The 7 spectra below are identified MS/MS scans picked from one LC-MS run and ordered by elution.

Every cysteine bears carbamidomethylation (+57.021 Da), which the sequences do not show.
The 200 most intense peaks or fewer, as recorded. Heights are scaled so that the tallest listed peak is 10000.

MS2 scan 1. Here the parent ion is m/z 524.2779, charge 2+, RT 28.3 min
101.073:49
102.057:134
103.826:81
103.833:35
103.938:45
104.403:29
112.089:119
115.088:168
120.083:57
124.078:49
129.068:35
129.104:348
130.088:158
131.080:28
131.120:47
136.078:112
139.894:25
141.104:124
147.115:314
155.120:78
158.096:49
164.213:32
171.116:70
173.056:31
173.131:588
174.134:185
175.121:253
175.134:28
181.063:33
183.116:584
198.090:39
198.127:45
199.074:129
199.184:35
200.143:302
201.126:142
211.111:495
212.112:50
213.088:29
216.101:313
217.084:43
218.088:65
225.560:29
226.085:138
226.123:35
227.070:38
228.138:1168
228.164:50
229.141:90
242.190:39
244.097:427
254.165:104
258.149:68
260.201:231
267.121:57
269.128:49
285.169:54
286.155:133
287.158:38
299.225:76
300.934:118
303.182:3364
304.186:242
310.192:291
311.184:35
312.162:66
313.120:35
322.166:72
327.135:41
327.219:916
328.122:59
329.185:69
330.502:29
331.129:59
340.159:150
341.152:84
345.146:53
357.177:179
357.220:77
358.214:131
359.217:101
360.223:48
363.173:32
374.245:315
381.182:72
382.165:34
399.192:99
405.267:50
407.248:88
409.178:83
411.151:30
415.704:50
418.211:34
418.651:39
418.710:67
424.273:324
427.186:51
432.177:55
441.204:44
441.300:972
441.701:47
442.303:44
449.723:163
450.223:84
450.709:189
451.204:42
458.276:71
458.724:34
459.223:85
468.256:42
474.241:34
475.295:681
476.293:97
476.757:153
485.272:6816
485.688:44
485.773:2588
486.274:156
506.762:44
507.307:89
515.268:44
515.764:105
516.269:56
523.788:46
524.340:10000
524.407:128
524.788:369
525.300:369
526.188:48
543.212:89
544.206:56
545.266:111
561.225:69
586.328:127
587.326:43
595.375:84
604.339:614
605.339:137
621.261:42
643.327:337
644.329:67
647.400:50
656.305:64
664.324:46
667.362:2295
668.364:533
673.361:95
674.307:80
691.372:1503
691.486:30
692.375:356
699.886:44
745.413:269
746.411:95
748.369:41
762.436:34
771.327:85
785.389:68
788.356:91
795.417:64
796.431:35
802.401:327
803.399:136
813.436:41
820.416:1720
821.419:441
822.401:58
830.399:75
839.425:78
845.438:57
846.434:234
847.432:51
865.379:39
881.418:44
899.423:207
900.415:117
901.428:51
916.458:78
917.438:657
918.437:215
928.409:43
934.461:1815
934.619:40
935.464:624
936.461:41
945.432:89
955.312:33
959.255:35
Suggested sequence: INESETNLK, probability 0.99
Theoretical neutral mass: 1046.5244 Da | Error: +16.1 ppm | From protein: Putative transcriptional regulator (MarR family) (BTBSAS_280001, A0A1D2LNV3) | Precursor neutral mass: 1046.541 Da
Ion assignments: y8 934.461 | y7 820.416 | y6 691.372 | b2 228.138 | y4 475.295 | y8-NH3 917.438 | y8 M+1 935.464 | y5 604.339 | b2-NH3 211.111 | y7 M+1 821.419 | y6 M+1 692.375 | y1-H2O 129.104 | y7-H2O 802.401 | y3 374.245 | y1 147.115 | a2 200.143 | y2 260.201 | y8-NH3 M+1 918.437 | y1-NH3 130.088 | b3-NH3 340.159 | y5 M+1 605.339 | y7-H2O M+1 803.399 | imm(E) 102.057 | y5-H2O 586.328 | precursor-NH3++ 515.764 | y6-H2O 673.361 | b7 788.356 | b2 M+1 229.141 | b7-NH3 771.327 | y8-NH3++ 459.223 | b6 674.307 | y8-H2O 916.458 | y3-NH3 357.220 | a3 329.185 | b6-H2O 656.305 | internal NES 331.129 | precursor-NH3++ M+1 516.269 | internal SETN 432.177 | internal ETN 345.146 | b4-NH3 427.186 | b2-NH3 M+1 212.112 | precursor-H2O++ 515.268 | y5-H2O M+1 587.326 | internal ETN-H2O 327.135 | y8 M+2 936.461 | y2-H2O 242.190 | internal NES-H2O 313.120 | y8-H2O++ 458.724

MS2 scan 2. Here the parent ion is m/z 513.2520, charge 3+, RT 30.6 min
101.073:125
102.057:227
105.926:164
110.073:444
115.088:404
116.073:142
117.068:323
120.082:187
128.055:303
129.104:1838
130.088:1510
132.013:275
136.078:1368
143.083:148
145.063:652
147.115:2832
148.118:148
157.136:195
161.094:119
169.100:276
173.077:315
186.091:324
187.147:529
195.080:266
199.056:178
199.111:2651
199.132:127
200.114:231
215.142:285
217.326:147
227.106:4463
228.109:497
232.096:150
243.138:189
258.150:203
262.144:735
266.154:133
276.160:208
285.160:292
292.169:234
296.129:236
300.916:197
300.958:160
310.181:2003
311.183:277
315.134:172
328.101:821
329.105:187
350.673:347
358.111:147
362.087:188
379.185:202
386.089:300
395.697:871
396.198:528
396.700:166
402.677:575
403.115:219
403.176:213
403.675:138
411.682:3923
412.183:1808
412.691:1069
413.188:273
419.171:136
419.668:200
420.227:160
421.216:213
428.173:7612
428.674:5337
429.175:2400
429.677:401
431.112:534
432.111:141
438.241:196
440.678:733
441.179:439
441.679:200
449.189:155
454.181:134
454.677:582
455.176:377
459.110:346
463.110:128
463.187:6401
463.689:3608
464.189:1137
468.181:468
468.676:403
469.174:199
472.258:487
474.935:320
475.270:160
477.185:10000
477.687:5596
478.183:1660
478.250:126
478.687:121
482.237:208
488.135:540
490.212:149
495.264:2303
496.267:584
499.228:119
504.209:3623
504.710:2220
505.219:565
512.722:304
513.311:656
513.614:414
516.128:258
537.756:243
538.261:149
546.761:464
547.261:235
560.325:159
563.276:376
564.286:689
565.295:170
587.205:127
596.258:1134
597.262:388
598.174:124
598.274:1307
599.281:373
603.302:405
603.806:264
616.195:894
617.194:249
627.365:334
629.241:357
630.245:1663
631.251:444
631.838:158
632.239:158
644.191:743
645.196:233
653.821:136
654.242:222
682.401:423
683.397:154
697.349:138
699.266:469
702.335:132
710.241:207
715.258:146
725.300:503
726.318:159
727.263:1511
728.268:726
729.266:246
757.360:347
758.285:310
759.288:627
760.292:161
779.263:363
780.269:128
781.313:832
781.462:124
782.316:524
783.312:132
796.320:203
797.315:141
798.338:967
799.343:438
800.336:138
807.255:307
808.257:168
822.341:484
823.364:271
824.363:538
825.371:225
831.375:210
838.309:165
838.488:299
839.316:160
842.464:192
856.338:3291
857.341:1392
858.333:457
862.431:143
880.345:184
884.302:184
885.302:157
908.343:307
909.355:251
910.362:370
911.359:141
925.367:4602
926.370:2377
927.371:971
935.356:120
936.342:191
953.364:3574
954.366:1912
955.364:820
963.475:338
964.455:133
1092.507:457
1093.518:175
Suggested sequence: SGSTIETTMRPDDK, probability 0.90
Theoretical neutral mass: 1536.7090 Da | Error: +16.4 ppm | From protein: Elongation factor P (efp, A0A1D2LCJ3) | Precursor neutral mass: 1536.734 Da
Ion assignments: y1 147.115 | y1-H2O 129.104 | y1-NH3 130.088 | y2 262.144 | b2 145.063 | y9++ 546.761 | y9 1092.507 | y10++ 603.302 | y8 963.475 | a2 117.068 | y10++ M+1 603.806 | y9-H2O++ 537.756 | y9++ M+1 547.261 | imm(E) 102.057 | y8++ 482.237 | y9 M+1 1093.518 | b4-H2O 315.134 | b3 232.096 | y9-H2O++ M+1 538.261 | y1 M+1 148.118 | y7 862.431 | y12++ 697.349 | y11++ 653.821

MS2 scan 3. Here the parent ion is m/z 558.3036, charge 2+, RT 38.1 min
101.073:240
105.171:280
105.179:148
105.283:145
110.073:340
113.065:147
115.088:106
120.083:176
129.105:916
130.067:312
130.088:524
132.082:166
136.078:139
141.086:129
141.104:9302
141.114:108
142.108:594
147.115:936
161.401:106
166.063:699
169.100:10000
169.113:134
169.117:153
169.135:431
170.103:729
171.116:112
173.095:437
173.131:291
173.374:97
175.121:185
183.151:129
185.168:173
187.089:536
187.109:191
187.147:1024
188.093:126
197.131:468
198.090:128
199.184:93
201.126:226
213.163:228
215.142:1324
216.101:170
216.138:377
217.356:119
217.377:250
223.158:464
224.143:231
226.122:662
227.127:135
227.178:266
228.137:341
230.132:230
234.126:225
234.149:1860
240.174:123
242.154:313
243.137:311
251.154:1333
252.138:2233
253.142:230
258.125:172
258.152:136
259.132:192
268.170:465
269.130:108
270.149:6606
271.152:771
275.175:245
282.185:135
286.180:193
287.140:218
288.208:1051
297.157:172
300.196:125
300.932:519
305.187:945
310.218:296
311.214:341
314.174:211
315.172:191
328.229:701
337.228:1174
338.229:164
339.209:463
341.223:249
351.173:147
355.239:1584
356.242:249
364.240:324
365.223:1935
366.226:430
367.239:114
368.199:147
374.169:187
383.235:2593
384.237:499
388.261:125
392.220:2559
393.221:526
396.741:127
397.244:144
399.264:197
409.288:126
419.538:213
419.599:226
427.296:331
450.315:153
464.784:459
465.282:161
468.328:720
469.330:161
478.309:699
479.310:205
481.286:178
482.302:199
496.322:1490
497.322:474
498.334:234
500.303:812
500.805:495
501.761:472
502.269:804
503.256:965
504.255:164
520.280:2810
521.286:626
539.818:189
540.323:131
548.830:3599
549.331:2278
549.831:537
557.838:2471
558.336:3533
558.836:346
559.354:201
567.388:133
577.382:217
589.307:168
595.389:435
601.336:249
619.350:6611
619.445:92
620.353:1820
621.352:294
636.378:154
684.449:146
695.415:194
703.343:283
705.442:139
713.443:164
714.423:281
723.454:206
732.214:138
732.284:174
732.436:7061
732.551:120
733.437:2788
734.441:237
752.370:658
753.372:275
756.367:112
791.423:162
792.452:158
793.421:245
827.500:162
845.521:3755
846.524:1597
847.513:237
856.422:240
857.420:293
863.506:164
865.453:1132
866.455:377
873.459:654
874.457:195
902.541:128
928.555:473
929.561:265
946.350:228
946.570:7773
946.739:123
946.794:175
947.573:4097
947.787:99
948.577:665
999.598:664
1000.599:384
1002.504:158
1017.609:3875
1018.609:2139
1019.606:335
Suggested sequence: IHIYEGDLR, probability 0.90
Theoretical neutral mass: 1114.5771 Da | Error: +13.9 ppm | Precursor neutral mass: 1114.593 Da
Ion assignments: b2 251.154 | y7 865.453 | y2 288.208 | y6 752.370 | y8++ 501.761 | a2 223.158 | y7 M+1 866.455 | imm(H) 110.073 | b3 364.240 | y6 M+1 753.372 | y1 175.121 | y5 589.307 | imm(Y) 136.078

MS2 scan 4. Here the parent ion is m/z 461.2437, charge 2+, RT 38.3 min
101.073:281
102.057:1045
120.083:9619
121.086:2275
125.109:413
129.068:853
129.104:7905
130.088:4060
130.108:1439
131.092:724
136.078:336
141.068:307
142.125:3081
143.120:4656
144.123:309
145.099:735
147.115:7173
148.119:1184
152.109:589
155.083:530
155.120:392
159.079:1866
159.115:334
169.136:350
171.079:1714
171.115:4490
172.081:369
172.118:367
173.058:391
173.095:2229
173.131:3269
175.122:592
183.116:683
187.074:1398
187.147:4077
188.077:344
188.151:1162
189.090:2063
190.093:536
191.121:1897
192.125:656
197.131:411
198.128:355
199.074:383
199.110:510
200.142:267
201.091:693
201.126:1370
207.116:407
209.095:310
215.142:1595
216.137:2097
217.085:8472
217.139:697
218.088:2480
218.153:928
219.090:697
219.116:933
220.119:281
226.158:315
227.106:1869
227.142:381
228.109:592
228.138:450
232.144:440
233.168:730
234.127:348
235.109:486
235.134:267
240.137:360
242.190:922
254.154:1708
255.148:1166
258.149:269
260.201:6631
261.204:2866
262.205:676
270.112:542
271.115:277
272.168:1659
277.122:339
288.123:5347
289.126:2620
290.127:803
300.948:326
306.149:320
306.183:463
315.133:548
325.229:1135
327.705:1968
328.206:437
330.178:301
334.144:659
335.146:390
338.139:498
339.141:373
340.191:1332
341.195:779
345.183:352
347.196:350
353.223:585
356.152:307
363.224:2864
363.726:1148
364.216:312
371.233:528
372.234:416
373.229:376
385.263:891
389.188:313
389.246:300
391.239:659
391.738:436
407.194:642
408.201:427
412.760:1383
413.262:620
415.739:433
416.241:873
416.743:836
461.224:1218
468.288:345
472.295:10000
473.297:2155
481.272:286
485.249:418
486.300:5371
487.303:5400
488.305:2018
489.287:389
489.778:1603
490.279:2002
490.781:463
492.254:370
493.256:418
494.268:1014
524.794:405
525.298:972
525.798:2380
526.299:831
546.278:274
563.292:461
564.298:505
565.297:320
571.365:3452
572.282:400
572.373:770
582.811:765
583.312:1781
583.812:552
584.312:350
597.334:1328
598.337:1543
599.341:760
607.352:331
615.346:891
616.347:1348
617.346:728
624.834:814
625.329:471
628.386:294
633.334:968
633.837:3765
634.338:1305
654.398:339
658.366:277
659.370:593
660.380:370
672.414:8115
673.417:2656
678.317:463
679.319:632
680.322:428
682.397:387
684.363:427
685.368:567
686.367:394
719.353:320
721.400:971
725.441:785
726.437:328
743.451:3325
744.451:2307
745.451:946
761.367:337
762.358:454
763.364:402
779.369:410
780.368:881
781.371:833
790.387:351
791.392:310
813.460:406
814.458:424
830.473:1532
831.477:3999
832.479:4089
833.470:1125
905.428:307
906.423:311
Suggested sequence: AENLFEAK, probability 0.90
Theoretical neutral mass: 920.4603 Da | Error: +13.6 ppm | From protein: tRNA (guanine-N(1)-)-methyltransferase (trmD, A0A1D2LVN2) | Precursor neutral mass: 920.473 Da
Ion assignments: imm(F) 120.083 | y1-H2O 129.104 | y1 147.115 | y1-NH3 130.088 | imm(F) M+1 121.086 | a2 173.095 | y1-H2O M+1 130.108 | y2-NH3 201.126 | y1 M+1 148.119 | imm(E) 102.057 | y4 494.268 | y6 721.400 | y2 218.153 | y1-NH3 M+1 131.092 | b2 201.091 | b3 315.133 | y3 347.196 | y5 607.352 | y2-H2O 200.142
Probably mixed in: ITDAFSKEPELK (3+, m/z 459.92): b2 215.142 | y2 260.201 | y3 389.246 | y4 486.300 | y5 615.346 | y7 830.473

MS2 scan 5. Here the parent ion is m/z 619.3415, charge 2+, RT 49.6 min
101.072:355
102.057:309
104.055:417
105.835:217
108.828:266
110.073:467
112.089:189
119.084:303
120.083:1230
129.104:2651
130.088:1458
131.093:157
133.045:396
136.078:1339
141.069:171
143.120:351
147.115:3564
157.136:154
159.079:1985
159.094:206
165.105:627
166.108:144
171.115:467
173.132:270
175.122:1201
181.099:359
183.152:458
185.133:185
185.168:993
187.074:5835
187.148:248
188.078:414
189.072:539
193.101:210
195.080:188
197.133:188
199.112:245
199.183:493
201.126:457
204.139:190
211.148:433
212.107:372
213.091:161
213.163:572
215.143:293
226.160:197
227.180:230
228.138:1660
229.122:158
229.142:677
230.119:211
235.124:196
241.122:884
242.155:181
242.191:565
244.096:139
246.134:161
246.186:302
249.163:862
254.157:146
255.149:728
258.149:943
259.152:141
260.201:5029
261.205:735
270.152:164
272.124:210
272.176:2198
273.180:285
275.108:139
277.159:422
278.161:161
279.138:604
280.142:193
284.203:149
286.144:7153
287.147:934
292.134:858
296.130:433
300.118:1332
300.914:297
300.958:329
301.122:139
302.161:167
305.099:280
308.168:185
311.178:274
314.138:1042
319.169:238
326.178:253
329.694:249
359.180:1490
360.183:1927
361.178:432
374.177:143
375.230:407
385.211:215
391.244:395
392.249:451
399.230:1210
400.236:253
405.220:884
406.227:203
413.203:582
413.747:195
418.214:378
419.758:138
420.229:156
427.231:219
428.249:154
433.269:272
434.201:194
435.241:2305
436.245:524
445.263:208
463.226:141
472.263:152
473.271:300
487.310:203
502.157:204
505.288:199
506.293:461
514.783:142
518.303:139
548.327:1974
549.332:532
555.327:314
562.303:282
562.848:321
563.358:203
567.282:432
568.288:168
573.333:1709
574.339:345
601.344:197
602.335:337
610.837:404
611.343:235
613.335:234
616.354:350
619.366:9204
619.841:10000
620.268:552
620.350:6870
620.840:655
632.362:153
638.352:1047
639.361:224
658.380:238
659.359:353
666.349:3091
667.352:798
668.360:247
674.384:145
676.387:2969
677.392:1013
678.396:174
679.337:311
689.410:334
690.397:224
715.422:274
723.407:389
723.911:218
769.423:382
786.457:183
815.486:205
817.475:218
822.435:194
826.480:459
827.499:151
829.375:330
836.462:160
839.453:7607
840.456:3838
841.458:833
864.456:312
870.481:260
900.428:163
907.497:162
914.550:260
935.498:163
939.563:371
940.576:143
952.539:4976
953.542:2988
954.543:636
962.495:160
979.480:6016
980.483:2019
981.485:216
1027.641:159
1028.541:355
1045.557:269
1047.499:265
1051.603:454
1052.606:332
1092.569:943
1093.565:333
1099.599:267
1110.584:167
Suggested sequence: DAVIYQIYPR, probability 0.99
Theoretical neutral mass: 1236.6503 Da | Error: +14.7 ppm | Precursor neutral mass: 1236.668 Da
Ion assignments: y6 839.453 | b3 286.144 | b2 187.074 | y7 952.539 | y6 M+1 840.456 | y7 M+1 953.542 | y5 676.387 | y3 435.241 | y2 272.176 | a2 159.079 | y4 548.327 | imm(Y) 136.078 | b4 399.230 | y1 175.122 | y5 M+1 677.392 | internal VI-CO 185.168 | a3 258.149 | b3 M+1 287.147 | internal IYQ 405.220 | internal IY-CO 249.163 | internal YQ 292.134 | y6 M+2 841.458 | y2-NH3 255.149 | y7 M+2 954.543 | internal VI 213.163 | y4 M+1 549.332 | y3 M+1 436.245 | internal AV 171.115 | y8 1051.603 | internal IY 277.159 | b2 M+1 188.078 | y3-NH3 418.214 | imm(Q) 101.072 | y5-NH3 659.359 | internal AV-CO 143.120 | y8 M+1 1052.606 | y2 M+1 273.180 | b9-H2O 1045.557 | b4 M+1 400.236 | internal IYQ M+1 406.227 | imm(R-NH3) 112.089 | internal QI 242.155 | y5 M+2 678.396 | internal YQIY 568.288 | internal IY M+1 278.161 | y6++ 420.229 | internal AVI 284.203 | a3 M+1 259.152 | internal IYQI 518.303

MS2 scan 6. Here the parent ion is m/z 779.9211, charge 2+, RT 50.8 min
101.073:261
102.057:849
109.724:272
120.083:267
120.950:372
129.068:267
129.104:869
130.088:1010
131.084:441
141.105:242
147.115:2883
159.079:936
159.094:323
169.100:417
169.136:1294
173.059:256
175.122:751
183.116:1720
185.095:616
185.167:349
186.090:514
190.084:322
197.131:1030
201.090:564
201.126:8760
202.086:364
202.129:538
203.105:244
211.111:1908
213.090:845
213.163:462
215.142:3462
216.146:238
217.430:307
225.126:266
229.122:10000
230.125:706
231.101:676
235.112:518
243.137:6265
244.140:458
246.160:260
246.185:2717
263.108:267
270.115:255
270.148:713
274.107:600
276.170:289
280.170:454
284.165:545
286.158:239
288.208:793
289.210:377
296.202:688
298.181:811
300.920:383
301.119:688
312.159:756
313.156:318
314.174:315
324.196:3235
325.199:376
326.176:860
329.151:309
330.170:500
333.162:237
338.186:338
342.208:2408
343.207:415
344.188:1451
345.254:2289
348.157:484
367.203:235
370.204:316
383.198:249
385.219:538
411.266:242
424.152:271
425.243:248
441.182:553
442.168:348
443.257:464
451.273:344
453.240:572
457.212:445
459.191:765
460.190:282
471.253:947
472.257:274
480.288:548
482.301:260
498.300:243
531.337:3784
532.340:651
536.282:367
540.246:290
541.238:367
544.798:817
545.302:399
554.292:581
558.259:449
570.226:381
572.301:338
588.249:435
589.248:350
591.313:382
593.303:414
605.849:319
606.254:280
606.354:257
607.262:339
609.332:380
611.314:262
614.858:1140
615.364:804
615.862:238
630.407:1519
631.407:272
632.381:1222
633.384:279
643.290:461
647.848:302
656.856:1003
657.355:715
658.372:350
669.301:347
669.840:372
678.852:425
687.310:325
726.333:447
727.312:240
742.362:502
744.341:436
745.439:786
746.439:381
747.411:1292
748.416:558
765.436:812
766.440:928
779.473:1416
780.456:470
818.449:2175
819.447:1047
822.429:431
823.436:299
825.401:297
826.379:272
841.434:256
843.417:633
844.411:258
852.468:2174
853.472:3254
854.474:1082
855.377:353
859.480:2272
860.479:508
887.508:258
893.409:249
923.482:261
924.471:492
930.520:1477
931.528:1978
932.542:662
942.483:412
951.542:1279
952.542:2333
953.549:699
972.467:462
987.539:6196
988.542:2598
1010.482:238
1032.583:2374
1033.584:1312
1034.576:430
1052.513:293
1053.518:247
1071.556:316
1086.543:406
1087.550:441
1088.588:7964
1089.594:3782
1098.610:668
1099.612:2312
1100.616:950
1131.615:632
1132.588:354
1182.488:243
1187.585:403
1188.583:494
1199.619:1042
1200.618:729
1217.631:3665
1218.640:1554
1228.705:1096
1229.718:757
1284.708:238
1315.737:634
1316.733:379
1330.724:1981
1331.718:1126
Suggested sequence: EVLETGANDVWVVK, probability 0.99
Theoretical neutral mass: 1557.8039 Da | Error: +15.2 ppm | From protein: Ribosome maturation factor RimM (rimM, A0A1D2JXD1) | Precursor neutral mass: 1557.828 Da
Ion assignments: b2 229.122 | a2 201.126 | y10 1088.588 | internal LE 243.137 | y9 987.539 | y4 531.337 | y10 M+1 1089.594 | y11 1217.631 | internal LE-CO 215.142 | b3-H2O 324.196 | y1 147.115 | y2 246.185 | y9 M+1 988.542 | b3 342.208 | y3 345.254 | y7 859.480 | y12 1330.724 | b2-H2O 211.111 | y11 M+1 1218.640 | y5 630.407 | y8 930.520 | internal LET 344.188 | y12 M+1 1331.718 | y11-H2O 1199.619 | y1-NH3 130.088 | y12-H2O++ 656.856 | b4 471.253 | y1-H2O 129.104 | internal LET-H2O 326.176 | a1 102.057 | internal ET-H2O 213.090 | y10++ 544.798 | y6 745.439 | y11-H2O M+1 1200.618 | y12-H2O++ M+1 657.355 | b2 M+1 230.125 | internal AND 301.119 | internal ET 231.101 | y4 M+1 532.340 | b5-H2O 554.292 | b4-H2O 453.240 | a2 M+1 202.129 | internal AN 186.090 | y7 M+1 860.479 | a4 443.257 | internal VL 213.163 | internal LE M+1 244.140 | y10++ M+1 545.302 | y6 M+1 746.439 | b3-H2O M+1 325.199 | y10-NH3++ 536.282 | internal VL-CO 185.167 | b5 572.301 | imm(W) 159.094 | y10-NH3 1071.556 | internal NDV 329.151 | b4 M+1 472.257 | y5 M+1 631.407 | internal GA 129.068 | internal LE-H2O 225.126 | b6-H2O 611.314 | internal GA-CO 101.073 | internal ET-CO 203.105 | internal VW 286.158 | internal LE-CO M+1 216.146
Probably mixed in: SADGQFVSGGSILYR (2+, m/z 778.90): b2 159.079 | y1 175.122 | b3 274.107 | y2 338.186 | y3 451.273 | b5 459.191 | y7 765.436 | y8 852.468 | y9 951.542 | y10 1098.610

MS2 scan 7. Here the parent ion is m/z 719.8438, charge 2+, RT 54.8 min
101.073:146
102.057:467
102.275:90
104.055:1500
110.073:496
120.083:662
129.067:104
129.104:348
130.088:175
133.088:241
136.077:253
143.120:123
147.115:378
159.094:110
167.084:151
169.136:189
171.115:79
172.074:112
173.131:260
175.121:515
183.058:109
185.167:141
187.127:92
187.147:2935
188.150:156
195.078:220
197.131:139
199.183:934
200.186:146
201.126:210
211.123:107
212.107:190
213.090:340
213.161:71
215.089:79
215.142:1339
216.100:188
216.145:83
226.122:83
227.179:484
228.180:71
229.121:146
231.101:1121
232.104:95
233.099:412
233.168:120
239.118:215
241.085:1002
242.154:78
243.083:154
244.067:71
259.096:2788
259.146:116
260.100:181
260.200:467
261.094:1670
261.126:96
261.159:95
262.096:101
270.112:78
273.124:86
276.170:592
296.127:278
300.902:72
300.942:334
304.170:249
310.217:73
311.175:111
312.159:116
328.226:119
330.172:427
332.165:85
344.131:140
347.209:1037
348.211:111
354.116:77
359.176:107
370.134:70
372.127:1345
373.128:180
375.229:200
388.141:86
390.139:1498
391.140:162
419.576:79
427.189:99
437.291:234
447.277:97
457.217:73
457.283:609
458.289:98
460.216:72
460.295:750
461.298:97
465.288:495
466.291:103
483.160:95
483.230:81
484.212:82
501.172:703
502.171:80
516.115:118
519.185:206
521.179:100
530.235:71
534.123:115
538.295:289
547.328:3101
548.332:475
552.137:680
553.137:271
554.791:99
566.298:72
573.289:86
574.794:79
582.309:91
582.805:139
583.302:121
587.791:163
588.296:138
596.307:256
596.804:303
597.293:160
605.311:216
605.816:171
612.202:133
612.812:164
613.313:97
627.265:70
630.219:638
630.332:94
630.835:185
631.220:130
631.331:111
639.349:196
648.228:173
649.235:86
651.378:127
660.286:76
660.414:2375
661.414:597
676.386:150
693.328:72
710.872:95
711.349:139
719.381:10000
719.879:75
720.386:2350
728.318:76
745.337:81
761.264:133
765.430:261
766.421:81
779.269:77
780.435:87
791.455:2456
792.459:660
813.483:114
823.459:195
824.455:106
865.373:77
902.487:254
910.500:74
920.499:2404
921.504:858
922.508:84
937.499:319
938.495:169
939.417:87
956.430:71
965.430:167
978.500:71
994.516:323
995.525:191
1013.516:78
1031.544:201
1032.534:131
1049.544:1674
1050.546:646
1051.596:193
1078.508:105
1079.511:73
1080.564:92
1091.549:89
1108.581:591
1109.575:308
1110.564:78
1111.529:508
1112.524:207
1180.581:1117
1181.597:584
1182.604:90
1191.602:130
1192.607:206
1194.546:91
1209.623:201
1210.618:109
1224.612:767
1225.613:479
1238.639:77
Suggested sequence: EEMEEMLSLATR, probability 0.99
Theoretical neutral mass: 1437.6480 Da | Error: +17.4 ppm | From protein: Nitroreductase family protein (ydgI, A0A1D2KAH3) | Precursor neutral mass: 1437.673 Da
Ion assignments: y5 547.328 | b2 259.096 | y7 791.455 | y8 920.499 | y6 660.414 | y9 1049.544 | internal EM 261.094 | imm(M) 104.055 | b3 390.139 | b3-H2O 372.127 | a2 231.101 | y10 1180.581 | y3 347.209 | b2-H2O 241.085 | y8 M+1 921.504 | y4 460.295 | b4-H2O 501.172 | y7 M+1 792.459 | y9 M+1 1050.546 | b5-H2O 630.219 | y6 M+1 661.414 | y2 276.170 | y1 175.121 | y5 M+1 548.332 | a1 102.057 | internal EM-CO 233.099 | internal LS-CO 173.131 | y8-H2O 902.487 | internal LS 201.126 | b4 519.185 | b2 M+1 260.100 | b3-H2O M+1 373.128 | b5 648.228 | b3 M+1 391.140 | internal EM-H2O 243.083 | b6-H2O 761.264 | b5-H2O M+1 631.220 | y2-NH3 259.146 | y3 M+1 348.211 | internal EM M+1 262.096 | internal MEEM 521.179 | y4 M+1 461.298 | a2 M+1 232.104 | b5 M+1 649.235 | y8 M+2 922.508 | b4-H2O M+1 502.171 | b6 779.269

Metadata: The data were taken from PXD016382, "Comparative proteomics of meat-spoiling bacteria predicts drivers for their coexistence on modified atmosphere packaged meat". Recorded for this sample: material: bacterial cells; medium: meat simulation medium; time: exponential growth phase. enzyme=trypsin. Spectra were acquired by HCD fragmentation; the instrument was Q Exactive HF-X.